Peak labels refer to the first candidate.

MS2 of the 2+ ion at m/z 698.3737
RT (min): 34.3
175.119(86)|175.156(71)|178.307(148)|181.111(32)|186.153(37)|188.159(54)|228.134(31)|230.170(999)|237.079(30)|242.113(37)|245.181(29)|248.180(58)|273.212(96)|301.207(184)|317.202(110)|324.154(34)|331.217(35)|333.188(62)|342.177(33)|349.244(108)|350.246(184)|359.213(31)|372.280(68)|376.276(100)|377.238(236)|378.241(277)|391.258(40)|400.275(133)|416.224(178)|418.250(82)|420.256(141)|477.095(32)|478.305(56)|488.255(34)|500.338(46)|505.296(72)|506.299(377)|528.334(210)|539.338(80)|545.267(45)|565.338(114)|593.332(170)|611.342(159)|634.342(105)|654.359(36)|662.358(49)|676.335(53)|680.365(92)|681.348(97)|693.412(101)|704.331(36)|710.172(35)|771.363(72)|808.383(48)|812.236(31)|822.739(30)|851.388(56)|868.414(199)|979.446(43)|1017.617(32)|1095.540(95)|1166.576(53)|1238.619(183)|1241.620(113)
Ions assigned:
  175.119 y1
  416.224 y4
  545.267 y5
  771.363 y7
  868.414 y8
  1095.540 y10
  301.207 b1
  400.275 b2
  528.334 b3
  342.177 y3-NH3
  851.388 y8-NH3
  979.446 y9-NH3
  273.212 a1
  372.280 a2
  500.338 a3
  242.113 internal-GPS
  324.154 internal-PPE
  230.170 intact tag
First choice: [TMT6plex]-AVQPPEEGPSR
ID confidence: secure, 99%
Runners-up: none
Modified residues: a TMT 6/10/11-plex tag on the N-terminus; Theoretical neutral mass: 1394.7357 Da; Precursor error: -2.0 ppm; Intensity explained: 39%; Taxon: Mus musculus; Neutral mass: 1394.733 Da

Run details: The sample under study is from Mus musculus. Jejunal tissue lysed by bead-beating, trypsin digested, TMT 6-plex labelled, C18 nanoLC 120 min gradient, Orbitrap Fusion Lumos with MS2 and MS3 (SPS) acquisition. Protease: trypsin. Measured on Orbitrap Fusion Lumos (HCD).